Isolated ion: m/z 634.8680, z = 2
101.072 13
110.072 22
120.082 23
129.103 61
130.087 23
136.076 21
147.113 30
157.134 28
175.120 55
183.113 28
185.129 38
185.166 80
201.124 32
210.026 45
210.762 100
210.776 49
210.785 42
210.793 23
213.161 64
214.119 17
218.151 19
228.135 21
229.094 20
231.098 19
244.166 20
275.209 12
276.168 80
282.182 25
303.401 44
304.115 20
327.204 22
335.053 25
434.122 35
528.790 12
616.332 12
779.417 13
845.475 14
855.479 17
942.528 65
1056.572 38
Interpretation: IVNPNEVEVKK (very strong, 99%)
Modified residues: none
Theoretical neutral mass: 1267.7136 Da
Precursor error: +6.2 ppm
Bond coverage: 5 of 10
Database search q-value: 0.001
Organism: Drosophila melanogaster
Precursor neutral mass: 1267.721 Da
Cleavage: one end was not made by the enzyme
Peak annotations:
mz,ion
147.113,y1 +K
275.209,y2 +K
845.475,y7
942.528,y8 +P
1056.572,y9 +N
528.790,y9(2+)
213.161,b2 +IV
327.204,b3 +N
129.103,y1-H2O
130.087,y1-NH3
185.166,a2

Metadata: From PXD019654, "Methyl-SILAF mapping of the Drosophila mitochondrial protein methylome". The sample is from Drosophila melanogaster. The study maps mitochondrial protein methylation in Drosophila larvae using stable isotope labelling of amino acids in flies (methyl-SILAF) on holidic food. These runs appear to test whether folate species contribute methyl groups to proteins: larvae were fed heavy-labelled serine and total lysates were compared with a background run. The proteins underwent trypsin digestion. Fragmentation = HCD.